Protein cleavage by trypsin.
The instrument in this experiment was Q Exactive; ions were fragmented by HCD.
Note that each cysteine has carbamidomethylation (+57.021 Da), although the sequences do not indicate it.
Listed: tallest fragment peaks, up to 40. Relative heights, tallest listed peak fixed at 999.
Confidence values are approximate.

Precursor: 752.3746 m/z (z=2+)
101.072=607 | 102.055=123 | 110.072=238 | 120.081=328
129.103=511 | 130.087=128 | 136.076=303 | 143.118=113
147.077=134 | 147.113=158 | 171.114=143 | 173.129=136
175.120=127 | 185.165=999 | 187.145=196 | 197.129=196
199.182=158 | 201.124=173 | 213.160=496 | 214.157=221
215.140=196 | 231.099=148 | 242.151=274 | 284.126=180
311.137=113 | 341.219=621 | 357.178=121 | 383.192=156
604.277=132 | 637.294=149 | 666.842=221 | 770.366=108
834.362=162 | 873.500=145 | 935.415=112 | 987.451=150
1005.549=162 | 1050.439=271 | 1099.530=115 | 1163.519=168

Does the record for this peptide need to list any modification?
Yes, record oxidation on M10.

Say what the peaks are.
ion	m/z
y1 +K	147.113
y4 +YM[+15.9949]F	604.277
y6 +TE	834.362
y7 +T	935.415
y8 +D	1050.439
y9 +I	1163.519
b2 +VI	213.160
b3 +Q	341.219
y1-H2O	129.103
y1-NH3	130.087
y6-CH4SO	770.366
y9-CH4SO	1099.530
y10-H2O 2+	637.294
a2	185.165
TE internal	231.099
IQ internal	242.151
QID internal	357.178
immonium Q	101.072
immonium E	102.055
immonium F	120.081
immonium Y	136.076

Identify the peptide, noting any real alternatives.
VIQIDTTEYM[+15.9949]FK - very strong, 99%

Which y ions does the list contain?
y1, y4, y6, y7, y8 and y9.

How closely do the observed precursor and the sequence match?
Calc. m/z 752.3736, error +1.3 ppm.

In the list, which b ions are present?
b2 and b3.